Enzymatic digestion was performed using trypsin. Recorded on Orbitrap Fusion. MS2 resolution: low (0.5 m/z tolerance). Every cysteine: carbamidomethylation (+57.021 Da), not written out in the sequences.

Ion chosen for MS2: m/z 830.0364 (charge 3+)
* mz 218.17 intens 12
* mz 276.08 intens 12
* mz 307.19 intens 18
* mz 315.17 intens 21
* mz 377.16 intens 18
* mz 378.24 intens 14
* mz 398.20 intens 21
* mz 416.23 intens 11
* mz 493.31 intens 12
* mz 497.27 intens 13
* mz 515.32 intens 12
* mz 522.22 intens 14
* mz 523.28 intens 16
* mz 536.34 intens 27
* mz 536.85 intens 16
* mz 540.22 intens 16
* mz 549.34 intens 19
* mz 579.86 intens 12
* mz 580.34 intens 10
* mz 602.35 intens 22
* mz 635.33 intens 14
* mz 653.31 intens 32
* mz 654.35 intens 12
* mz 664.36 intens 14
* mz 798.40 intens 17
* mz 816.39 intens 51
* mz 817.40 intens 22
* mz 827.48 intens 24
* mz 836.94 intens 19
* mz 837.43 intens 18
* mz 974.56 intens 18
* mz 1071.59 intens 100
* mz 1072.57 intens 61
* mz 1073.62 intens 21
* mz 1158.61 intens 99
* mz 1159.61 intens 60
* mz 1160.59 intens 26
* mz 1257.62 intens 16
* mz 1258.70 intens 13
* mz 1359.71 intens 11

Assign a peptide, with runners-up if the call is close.
CDTYLYPGCTVSPFYDSLMAK
Probability correct: 99%

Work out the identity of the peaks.
218.17: y2 | 276.08: b2 | 377.16: b3 | 522.22: b4-H2O | 536.34: y9^2+ | 540.22: b4 | 549.34: y5 | 579.86: y10^2+ | 635.33: b5-H2O | 653.31: b5 | 654.35: b5 isotope | 664.36: y6 | 798.40: b6-H2O | 816.39: b6 | 817.40: b6 isotope | 827.48: y7 | 836.94: y15^2+ | 974.56: y8 | 1071.59: y9 | 1072.57: y9 isotope | 1158.61: y10 | 1159.61: y10 isotope | 1257.62: y11 | 1258.70: y11 isotope